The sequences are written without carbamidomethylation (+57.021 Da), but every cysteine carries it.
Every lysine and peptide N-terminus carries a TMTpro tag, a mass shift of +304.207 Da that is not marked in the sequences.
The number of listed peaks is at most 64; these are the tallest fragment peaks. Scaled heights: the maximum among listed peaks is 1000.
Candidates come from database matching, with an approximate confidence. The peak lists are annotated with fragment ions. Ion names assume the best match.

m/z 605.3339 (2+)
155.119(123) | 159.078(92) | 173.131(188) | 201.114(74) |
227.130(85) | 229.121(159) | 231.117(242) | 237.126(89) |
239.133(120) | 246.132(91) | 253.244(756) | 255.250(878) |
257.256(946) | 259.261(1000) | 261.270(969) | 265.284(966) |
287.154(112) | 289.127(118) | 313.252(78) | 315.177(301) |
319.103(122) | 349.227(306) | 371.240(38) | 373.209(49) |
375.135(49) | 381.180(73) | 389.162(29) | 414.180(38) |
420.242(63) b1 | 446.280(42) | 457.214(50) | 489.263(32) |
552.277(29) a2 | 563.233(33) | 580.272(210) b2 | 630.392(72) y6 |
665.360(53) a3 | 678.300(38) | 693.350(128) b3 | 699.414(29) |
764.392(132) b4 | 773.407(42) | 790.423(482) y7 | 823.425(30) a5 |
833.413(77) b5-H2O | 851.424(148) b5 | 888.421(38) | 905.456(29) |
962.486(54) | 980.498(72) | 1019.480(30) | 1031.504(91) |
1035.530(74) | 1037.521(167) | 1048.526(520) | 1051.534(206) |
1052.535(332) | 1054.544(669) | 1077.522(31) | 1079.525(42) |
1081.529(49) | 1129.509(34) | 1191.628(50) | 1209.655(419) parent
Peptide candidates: {"DCLASIAR": "probable, 90%"}
Mods: only the fixed ones
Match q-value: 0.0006

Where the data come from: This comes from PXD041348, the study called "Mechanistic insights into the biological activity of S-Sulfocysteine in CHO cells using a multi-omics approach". The sample under study is from Cricetulus griseus. Enzyme: trypsin. The mass spectrometer was timsTOF Pro.